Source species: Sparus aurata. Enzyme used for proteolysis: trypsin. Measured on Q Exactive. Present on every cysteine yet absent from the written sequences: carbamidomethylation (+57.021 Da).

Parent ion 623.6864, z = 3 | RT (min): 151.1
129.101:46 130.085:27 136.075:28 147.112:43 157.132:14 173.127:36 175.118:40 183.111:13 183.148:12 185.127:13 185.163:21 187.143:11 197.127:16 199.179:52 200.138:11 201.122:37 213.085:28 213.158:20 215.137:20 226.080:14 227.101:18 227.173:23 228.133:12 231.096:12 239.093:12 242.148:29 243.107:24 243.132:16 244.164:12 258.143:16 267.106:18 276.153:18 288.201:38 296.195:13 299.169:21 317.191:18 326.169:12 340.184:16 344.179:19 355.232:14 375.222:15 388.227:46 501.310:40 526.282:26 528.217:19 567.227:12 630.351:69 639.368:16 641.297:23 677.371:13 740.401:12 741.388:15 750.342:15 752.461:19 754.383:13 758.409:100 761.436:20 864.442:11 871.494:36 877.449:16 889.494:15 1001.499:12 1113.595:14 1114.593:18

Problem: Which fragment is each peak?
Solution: 175.12: y1, 317.19: y3, 388.23: y4, 501.31: y5, 630.35: y6, 758.41: y7, 871.49: y8, 1113.60: y10, 201.12: b2, 740.40: y7-H2O, 741.39: y7-NH3, 183.11: b2-H2O, 296.20: b3-H2O, 526.28: b5-H2O, 639.37: b6-H2O, 173.13: a2, 326.17: int(ITE-H2O), 344.18: int(ITE), 1114.59: y10+i

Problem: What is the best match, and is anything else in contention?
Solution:
1. LSITELVNQLQEIAAAR	99%

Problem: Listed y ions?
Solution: y1, y3, y4, y5, y6, y7, y8 and y10.

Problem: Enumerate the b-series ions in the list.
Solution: b2.